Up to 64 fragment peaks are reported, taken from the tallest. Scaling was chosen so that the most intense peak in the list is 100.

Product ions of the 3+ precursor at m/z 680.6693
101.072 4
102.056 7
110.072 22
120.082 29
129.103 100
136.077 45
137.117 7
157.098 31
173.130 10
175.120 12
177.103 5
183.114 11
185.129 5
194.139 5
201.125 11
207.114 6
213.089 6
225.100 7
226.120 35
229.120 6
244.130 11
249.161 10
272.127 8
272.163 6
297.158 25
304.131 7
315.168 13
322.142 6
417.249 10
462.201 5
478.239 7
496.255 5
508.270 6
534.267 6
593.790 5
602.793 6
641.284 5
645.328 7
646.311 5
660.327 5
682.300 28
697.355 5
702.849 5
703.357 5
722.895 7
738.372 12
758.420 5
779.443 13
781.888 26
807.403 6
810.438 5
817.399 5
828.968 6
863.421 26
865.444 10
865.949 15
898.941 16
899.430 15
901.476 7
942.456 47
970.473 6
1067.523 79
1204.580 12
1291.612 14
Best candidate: [+43.0058]-ISAYSALSHPYFQDLER, 99%
Error: +5.5 ppm; Explained intensity: 77%; Organism: Homo sapiens; Measured neutral mass: 2038.986 Da; Order taken from the database: F12-D14, L15-E16
Fragment matches: a1 (129.10) | y8 (1067.52) | y16++ (942.46) | imm. Y (136.08) | b2-H2O (226.12) | b1 (157.10) | imm. F (120.08) | y14++ (863.42) | y13++ (781.89) | b3-H2O (297.16) | imm. H (110.07) | y15++ (898.94) | y10 (1291.61) | b3 (315.17) | y9 (1204.58) | y12++ (738.37) | y1 (175.12) | b2 (244.13) | int(LS) (201.13) | int(LS-H2O) (183.11) | y3 (417.25) | int(LS-CO) (173.13) | imm. E (102.06) | int(SAY-H2O) (304.13) | int(SH) (225.10) | y8++ (534.27) | y9++ (602.79) | y7 (970.47) | int(SAL) (272.16) | int(SAY) (322.14) | y6 (807.40) | int(DL) (229.12) | y11++ iso1 (703.36) | y9-H2O++ (593.79) | y11++ (702.85) | y10++ (646.31) | int(AL) (185.13) | imm. Q (101.07)

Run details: The sample under study is from Homo sapiens. Proteins were cut into peptides with trypsin. Note that fragmentation was by HCD.